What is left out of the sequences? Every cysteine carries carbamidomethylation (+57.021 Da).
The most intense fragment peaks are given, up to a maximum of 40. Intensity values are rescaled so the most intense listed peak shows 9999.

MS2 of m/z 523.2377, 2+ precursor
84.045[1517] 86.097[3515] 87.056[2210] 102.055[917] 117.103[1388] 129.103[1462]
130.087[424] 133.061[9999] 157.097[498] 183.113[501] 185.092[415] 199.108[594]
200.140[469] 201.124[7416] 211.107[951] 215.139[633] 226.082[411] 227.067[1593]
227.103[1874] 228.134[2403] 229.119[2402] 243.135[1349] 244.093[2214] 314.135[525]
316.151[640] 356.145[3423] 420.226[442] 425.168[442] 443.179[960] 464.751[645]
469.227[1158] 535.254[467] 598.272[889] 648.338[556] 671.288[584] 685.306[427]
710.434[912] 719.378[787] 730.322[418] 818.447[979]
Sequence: DLSPEELEN (0.98)
Monoisotopic mass: 1044.4611 Da
Precursor error: -0.3 ppm
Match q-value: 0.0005
From protein: Malate:quinone oxidoreductase (mqo, O24913)
Position in protein: 442-450
Taxon: Helicobacter pylori
Measured neutral mass: 1044.461 Da
Peak annotations: {"y1": 133.061, "y6": 730.322, "b2": 229.119, "b3": 316.151, "b6": 671.288, "y2-H2O": 244.093, "b2-H2O": 211.107, "a2": 201.124, "SP-CO internal": 157.097, "SP internal": 185.092, "PE-CO internal": 199.108, "EL-CO internal": 215.139, "PE internal": 227.103, "EL internal": 243.135, "SPE internal": 314.135, "PEE internal": 356.145, "SPEE internal": 443.179, "PEEL internal": 469.227, "PEELE internal": 598.272, "immonium E-H2O": 84.045, "immonium L/I": 86.097, "immonium N": 87.056, "immonium E": 102.055}
Looks chimeric with: VQVALDCLK (2+), giving b2 228.134, y3 420.226, y4 535.254, y5 648.338, y6 719.378, y7 818.447

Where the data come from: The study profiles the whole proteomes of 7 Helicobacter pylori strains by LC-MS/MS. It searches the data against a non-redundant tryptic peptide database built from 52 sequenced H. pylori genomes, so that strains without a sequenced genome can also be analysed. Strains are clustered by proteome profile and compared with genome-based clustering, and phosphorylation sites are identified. The sample: organism: Helicobacter pylori. The proteins underwent trypsin digestion.